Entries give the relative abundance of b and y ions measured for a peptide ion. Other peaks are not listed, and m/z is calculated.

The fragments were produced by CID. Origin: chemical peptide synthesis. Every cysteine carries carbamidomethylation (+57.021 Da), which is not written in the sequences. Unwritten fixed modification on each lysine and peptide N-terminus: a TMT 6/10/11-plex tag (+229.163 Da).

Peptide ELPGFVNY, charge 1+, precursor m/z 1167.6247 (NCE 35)
m/z 359.213 (260) b1
m/z 472.297 (779) b2
m/z 569.350 (60) b3
m/z 626.371 (200) b4
m/z 696.335 (869) y6
m/z 773.440 (949) b5
m/z 809.419 (440) y7
m/z 872.508 (999) b6
m/z 986.551 (709) b7

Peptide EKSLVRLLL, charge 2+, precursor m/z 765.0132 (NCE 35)
m/z 359.213 (61) b1
m/z 458.797 (82) b4^2
m/z 508.331 (102) b5^2
m/z 514.371 (61) y4
m/z 586.382 (938) b6^2
m/z 613.440 (92) y5
m/z 642.924 (306) b7^2
m/z 699.466 (999) b8^2
m/z 716.471 (61) b2
m/z 726.524 (51) y6
m/z 803.503 (41) b3
m/z 813.556 (92) y7
m/z 916.587 (51) b4
m/z 1015.655 (102) b5
m/z 1170.814 (92) y8
m/z 1171.756 (41) b6

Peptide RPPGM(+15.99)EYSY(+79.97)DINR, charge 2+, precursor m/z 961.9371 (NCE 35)
m/z 386.271 (40) b1
m/z 402.246 (30) y3
m/z 913.476 (999) b6
m/z 1010.398 (10) y7
m/z 1343.497 (10) y10
m/z 1440.550 (10) y11
m/z 1521.628 (30) b10
m/z 1537.603 (40) y12

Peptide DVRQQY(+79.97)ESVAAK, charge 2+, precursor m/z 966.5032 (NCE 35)
m/z 345.197 (60) b1
m/z 376.276 (70) y1
m/z 447.313 (50) y2
m/z 518.350 (70) y3
m/z 600.367 (30) b3
m/z 617.418 (20) y4
m/z 704.450 (60) y5
m/z 728.425 (30) b4
m/z 744.874 (260) y10^2
m/z 778.869 (10) b11^2
m/z 794.408 (999) y11^2
m/z 833.493 (10) y6
m/z 856.484 (20) b5
m/z 1076.523 (10) y7
m/z 1099.514 (10) b6
m/z 1228.556 (40) b7
m/z 1315.588 (50) b8
m/z 1414.656 (30) b9
m/z 1485.694 (40) b10
m/z 1488.741 (10) y10
m/z 1556.731 (40) b11
m/z 1587.809 (60) y11